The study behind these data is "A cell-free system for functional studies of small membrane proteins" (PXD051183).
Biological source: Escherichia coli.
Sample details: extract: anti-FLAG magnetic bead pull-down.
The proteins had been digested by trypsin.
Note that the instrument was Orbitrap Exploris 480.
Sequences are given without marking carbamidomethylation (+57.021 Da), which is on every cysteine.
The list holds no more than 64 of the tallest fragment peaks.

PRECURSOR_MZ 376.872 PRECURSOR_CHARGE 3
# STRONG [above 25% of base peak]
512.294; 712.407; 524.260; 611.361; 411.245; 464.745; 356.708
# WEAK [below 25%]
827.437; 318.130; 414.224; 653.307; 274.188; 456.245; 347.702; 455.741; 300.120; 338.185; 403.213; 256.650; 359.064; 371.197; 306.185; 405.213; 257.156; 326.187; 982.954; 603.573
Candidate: SLTDTVTHVR, 99%
PTMs: none
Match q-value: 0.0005
Measured neutral mass: 1127.594 Da
Residues whose order the peaks leave open: S1-L2, V9-R10
Peak identities: 256.650 = y4++, 274.188 = y2, 300.120 = int(TDT-H2O), 306.185 = y5++, 318.130 = int(TDT), 347.702 = y6-H2O++, 356.708 = y6++, 371.197 = parent-NH3+++, 405.213 = y7-H2O++, 411.245 = y3, 414.224 = y7++, 455.741 = y8-H2O++, 464.745 = y8++, 512.294 = y4, 611.361 = y5, 712.407 = y6, 827.437 = y7